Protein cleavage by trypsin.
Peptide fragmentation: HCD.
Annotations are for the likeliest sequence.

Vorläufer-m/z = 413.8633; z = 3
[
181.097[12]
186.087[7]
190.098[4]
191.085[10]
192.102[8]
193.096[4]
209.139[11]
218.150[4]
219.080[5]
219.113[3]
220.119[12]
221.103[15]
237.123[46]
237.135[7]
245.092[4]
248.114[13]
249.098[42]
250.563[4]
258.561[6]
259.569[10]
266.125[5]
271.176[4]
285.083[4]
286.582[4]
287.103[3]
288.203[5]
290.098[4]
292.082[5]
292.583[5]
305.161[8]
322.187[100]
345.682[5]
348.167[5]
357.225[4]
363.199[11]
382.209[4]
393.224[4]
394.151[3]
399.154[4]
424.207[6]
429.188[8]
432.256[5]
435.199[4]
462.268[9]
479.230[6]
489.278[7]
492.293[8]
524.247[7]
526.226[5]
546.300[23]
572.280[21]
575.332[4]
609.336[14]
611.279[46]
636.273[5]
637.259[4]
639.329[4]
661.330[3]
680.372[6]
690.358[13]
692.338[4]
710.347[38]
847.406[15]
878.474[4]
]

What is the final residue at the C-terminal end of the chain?
It is arginine (R).

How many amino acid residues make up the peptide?
Its length is 10 residues.

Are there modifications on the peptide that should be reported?
No modifications to list.

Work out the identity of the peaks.
209.139	internal HV-CO
219.113	y3++
237.123	a2
237.135	internal HV
266.125	internal QH
290.098	internal SSD
305.161	y2-NH3
322.187	y2
424.207	y7++
429.188	internal YQH
479.230	y8-H2O++
524.247	y4
611.279	y5
692.338	y6-H2O
710.347	y6
847.406	y7

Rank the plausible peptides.
TYQHVSSDFR (0.99)

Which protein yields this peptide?
Peptidase M23 (CT0557, Q8KEX5), residues 137 to 146.

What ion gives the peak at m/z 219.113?
The m/z 219.113 peak is y3++, meaning the last 3 residues (DFR), charge 2+.

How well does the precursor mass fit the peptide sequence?
With a calculated m/z of 413.8633, the error comes to +0.1 ppm.

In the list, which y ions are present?
y2, y3, y4, y5, y6 and y7.